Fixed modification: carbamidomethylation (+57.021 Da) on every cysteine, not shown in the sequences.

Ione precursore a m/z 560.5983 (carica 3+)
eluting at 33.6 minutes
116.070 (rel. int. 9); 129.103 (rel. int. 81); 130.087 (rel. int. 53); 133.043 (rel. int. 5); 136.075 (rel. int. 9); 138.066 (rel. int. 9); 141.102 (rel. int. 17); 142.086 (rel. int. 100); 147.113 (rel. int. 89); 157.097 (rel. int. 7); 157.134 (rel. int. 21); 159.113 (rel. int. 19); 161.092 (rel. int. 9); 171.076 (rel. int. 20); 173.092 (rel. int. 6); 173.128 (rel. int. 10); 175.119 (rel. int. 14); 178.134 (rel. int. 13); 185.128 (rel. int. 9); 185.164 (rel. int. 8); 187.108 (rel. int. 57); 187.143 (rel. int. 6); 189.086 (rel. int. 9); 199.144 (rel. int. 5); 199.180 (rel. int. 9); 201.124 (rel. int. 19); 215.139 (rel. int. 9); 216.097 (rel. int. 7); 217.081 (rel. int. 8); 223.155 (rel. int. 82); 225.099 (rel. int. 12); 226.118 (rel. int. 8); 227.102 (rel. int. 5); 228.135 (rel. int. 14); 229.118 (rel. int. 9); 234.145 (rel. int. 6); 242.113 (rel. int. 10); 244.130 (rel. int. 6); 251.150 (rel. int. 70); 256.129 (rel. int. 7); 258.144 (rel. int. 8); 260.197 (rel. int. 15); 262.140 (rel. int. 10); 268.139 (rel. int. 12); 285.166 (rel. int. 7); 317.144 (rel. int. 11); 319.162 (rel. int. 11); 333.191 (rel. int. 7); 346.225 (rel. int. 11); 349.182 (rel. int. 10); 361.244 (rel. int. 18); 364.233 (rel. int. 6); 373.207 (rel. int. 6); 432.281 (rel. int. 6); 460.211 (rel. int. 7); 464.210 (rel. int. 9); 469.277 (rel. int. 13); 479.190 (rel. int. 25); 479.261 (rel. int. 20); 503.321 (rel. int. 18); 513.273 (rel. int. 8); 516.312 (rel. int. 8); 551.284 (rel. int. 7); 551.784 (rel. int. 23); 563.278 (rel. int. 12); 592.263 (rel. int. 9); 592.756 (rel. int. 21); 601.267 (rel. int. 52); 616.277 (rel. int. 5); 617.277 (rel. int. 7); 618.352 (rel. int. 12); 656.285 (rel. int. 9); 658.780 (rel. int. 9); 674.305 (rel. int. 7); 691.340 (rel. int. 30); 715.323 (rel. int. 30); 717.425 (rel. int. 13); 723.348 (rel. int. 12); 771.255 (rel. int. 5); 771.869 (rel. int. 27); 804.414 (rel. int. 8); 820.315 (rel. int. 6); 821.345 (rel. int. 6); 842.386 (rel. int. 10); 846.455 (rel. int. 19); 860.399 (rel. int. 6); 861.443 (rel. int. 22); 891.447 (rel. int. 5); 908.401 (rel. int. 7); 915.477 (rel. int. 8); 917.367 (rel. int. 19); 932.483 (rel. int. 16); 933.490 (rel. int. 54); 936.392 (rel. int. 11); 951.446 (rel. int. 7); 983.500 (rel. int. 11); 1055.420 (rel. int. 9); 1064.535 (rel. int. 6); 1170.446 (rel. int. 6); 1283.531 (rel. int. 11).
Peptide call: HLIDQRPPEDCGDK
Estimated confidence: near certain, 99%
Calculated mass: 1678.7733 Da; Error: -0.1 ppm; Cleavages seen: 10 of 13; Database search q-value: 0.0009; Protein match: Probable NADH dehydrogenase [ubiquinone] iron-sulfur protein 6, mitochondrial (nduf-6, Q19724); Location: 73-86; Taxon: Caenorhabditis elegans; Precursor neutral mass: 1678.773 Da
Peak annotations: 147.113: y1; 223.155: a2; 129.103: y1-H2O; 251.150: b2; 130.087: y1-NH3; 601.267: y10^2; 715.323: y12^2; 771.869: y13^2; 479.190: y4; 592.756: y10-NH3^2; 479.261: b4; 917.367: y8; 319.162: y3; 346.225: b3-H2O; 262.140: y2; 592.263: y10-H2O^2; 658.780: y11^2; 364.233: b3; 373.207: b6-H2O^2; 244.130: y2-H2O; 820.315: y7; 133.043: immonium C(cam)

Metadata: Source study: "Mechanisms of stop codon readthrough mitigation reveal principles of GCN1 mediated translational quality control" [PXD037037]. The study covers Caenorhabditis elegans and Homo sapiens. The proteins were cleaved with trypsin. The measurements used Q Exactive HF as the mass spectrometer and HCD for fragmentation.